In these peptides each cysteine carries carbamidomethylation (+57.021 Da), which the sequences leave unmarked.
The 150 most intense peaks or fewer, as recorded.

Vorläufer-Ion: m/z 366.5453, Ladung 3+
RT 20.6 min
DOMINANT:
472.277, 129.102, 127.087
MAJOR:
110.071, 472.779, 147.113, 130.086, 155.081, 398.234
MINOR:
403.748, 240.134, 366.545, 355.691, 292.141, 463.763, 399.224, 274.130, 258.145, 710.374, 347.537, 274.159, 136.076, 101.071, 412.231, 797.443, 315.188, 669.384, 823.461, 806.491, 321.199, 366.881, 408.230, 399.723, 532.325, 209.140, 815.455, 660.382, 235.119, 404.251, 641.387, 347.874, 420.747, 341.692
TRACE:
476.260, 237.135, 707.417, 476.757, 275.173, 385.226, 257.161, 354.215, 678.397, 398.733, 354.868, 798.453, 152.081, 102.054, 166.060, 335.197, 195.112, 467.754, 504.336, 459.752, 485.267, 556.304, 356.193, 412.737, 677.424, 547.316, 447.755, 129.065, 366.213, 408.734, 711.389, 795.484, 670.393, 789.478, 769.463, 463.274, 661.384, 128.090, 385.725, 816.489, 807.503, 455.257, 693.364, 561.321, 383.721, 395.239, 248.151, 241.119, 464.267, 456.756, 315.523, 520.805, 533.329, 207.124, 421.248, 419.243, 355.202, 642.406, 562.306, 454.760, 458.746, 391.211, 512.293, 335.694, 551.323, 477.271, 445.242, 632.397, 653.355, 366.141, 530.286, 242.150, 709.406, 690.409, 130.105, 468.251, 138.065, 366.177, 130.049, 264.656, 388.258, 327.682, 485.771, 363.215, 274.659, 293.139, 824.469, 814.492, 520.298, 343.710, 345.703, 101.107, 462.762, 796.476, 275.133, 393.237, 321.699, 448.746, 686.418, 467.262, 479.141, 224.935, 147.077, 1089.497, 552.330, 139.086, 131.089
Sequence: GPHVRYIQK (0.99)
Modifications: none
Error: -0.1 ppm
Explained intensity: 67%
Cleavages seen: 8 of 8
Precursor neutral mass: 1096.614 Da
Order taken from the database: none
Peak labels: 147.113 = y1, 275.173 = y2, 388.258 = y3, 551.323 = y4, 707.417 = y5, 354.215 = y5++, 806.491 = y6, 403.748 = y6++, 472.277 = y7++, 315.188 = y7+++, 520.805 = y8++, 347.537 = y8+++, 155.081 = b2, 292.141 = b3, 391.211 = b4, 547.316 = b5, 274.159 = b5++, 710.374 = b6, 355.691 = b6++, 823.461 = b7, 412.231 = b7++, 476.260 = b8++, 129.102 = y1-H2O, 130.086 = y1-NH3, 257.161 = y2-H2O, 258.145 = y2-NH3, 345.703 = y5-NH3++, 395.239 = y6-NH3++, 463.763 = y7-NH3++, 512.293 = y8-NH3++, 274.130 = b3-H2O, 530.286 = b5-NH3, 467.262 = b8-H2O++, 467.754 = b8-NH3++, 127.087 = a2, 363.215 = a4, 366.545 = precursor+++, 207.124 = internal PH-CO, 209.140 = internal HV-CO, 235.119 = internal PH, 237.135 = internal HV, 242.150 = internal IQ, 393.237 = internal HVR, 419.243 = internal VRY, 532.325 = internal VRYI, 556.304 = internal HVRY, 653.355 = internal PHVRY, 101.071 = immonium Q, 101.107 = immonium K, 110.071 = immonium H, 136.076 = immonium Y, 128.090 = a2 iso1, 130.105 = y1-H2O iso1, 131.089 = y1-NH3 iso1, 274.659 = b5++ iso1, 275.133 = b3-H2O iso1, 315.523 = y7+++ iso1, 347.874 = y8+++ iso1, 356.193 = b6++ iso1, 366.881 = precursor+++ iso1, 404.251 = y6++ iso1, 464.267 = y7-NH3++ iso1, 472.779 = y7++ iso1, 476.757 = b8++ iso1, 533.329 = internal VRYI iso1, 552.330 = y4 iso1, 824.469 = b7 iso1

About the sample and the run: In terms of species, the sample is from Homo sapiens. Digestion protease: trypsin. Fragmentation method: HCD.